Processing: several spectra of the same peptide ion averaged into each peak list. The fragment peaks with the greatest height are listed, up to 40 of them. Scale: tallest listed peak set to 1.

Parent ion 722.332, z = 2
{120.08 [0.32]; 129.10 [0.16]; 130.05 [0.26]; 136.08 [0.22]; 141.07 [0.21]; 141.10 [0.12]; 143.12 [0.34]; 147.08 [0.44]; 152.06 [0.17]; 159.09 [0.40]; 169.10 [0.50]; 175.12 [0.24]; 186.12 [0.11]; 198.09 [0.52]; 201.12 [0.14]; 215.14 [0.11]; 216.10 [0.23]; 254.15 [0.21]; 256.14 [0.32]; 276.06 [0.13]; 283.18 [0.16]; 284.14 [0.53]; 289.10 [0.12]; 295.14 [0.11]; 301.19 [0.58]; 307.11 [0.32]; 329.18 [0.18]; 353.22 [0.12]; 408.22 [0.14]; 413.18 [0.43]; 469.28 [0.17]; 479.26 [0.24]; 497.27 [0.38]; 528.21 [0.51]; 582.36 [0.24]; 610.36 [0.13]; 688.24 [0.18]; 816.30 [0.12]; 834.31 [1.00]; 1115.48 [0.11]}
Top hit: ASGIPALPWEDC[Carbamidomethyl]Q
Assignment confidence: very high
Modified residues: carbamidomethylation on C12
Formula: C63H94N16O21S
Share of listed intensity explained: 78%
Cleavages seen: 6 of 12
Taxon: Escherichia coli
Residues the ladder does not order: A1-G3, P5-A6, P8-D11
Matched peaks: y1-NH3 130.05, b2-H2O 141.07, internal PA-CO 141.10, y1 147.08, W immonium 159.09, internal PA 169.10, b3-H2O 198.09, b3 216.10, internal PW-CO 256.14, internal DC[Carbamidomethyl] 276.06, internal PW 284.14, y2-H2O 289.10, a4 301.19, y2 307.11, b4 329.18, b5-H2O 408.22, internal PWE 413.18, a6 469.28, b6-H2O 479.26, b6 497.27, internal PWED 528.21, a7 582.36, b7 610.36, internal PWEDC[Carbamidomethyl] 688.24, y6-H2O 816.30, y6 834.31, y9 1115.48

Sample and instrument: The sample was prepared from Escherichia coli. These are HCD spectra.